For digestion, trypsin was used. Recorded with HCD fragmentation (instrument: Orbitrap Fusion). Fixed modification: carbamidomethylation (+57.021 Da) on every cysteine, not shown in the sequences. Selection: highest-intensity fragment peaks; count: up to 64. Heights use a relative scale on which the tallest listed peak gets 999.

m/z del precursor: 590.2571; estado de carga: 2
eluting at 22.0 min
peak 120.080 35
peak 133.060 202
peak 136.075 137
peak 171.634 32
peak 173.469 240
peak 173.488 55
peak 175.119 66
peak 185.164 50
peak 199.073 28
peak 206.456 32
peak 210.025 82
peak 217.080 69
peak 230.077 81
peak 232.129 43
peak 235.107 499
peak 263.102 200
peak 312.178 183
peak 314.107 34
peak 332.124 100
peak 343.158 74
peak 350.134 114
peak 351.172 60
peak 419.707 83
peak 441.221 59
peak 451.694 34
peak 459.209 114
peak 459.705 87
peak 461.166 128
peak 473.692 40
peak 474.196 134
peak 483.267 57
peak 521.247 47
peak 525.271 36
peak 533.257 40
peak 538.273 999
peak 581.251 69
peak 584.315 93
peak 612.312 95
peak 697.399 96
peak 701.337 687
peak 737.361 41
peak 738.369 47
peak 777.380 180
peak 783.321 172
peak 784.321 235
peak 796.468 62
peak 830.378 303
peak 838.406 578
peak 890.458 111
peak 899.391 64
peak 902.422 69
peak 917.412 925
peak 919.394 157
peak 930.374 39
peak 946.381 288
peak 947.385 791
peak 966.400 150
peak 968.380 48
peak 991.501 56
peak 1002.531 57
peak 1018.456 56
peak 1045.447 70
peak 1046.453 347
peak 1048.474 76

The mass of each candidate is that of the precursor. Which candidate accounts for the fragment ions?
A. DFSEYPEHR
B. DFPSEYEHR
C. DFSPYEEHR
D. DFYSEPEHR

Final answer: A, DFSEYPEHR. Matching b and y ions: 11 for A, 6 for B, 8 for C and 7 for D.

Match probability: 0.99
Annotated peaks: 175.119 = y1; 312.178 = y2; 441.221 = y3; 538.273 = y4; 701.337 = y5; 351.172 = y5^2+; 830.378 = y6; 917.412 = y7; 459.209 = y7^2+; 263.102 = b2; 350.134 = b3; 521.247 = y4-NH3; 332.124 = b3-H2O; 461.166 = b4-H2O; 235.107 = a2; 581.251 = parent-H2O^2+; 199.073 = int. SE-H2O; 217.080 = int. SE; 120.080 = imm(F); 136.075 = imm(Y)